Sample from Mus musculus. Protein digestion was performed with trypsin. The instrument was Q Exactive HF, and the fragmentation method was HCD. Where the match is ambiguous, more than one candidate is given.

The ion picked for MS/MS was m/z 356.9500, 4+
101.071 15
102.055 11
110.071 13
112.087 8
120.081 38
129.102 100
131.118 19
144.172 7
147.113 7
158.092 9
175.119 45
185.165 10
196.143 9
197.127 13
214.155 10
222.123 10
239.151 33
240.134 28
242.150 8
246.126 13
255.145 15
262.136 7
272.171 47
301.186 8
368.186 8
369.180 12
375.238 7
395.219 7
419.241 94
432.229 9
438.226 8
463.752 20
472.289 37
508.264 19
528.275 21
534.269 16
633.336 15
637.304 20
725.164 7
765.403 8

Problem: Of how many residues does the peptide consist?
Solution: The peptide is 11 residues long.

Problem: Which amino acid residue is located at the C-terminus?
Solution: Arginine, written R.

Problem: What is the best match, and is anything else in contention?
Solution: IQKEHRVDFPR
Reliability: 0.99

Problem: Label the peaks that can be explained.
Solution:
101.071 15 imm(Q)
102.055 11 imm(E)
110.071 13 imm(H)
112.087 8 imm(R-NH3)
120.081 38 imm(F)
129.102 100 ?
131.118 19 ?
144.172 7 ?
147.113 7 ?
158.092 9 y1-NH3
175.119 45 y1
185.165 10 ?
196.143 9 ?
197.127 13 ?
214.155 10 a2
222.123 10 ?
239.151 33 ?
240.134 28 ?
242.150 8 b2
246.126 13 ?
255.145 15 y2-NH3
262.136 7 ?
272.171 47 y2
301.186 8 ?
368.186 8 ?
369.180 12 ?
375.238 7 ?
395.219 7 y6^2
419.241 94 y3
432.229 9 ?
438.226 8 ?
463.752 20 y7^2
472.289 37 ?
508.264 19 internal HRVD
528.275 21 y8^2
534.269 16 y4
633.336 15 y5
637.304 20 ?
725.164 7 ?
765.403 8 ?

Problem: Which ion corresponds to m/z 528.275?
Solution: The identity of the m/z 528.275 peak is y8^2: the last 8 residues (EHRVDFPR), charge 2+.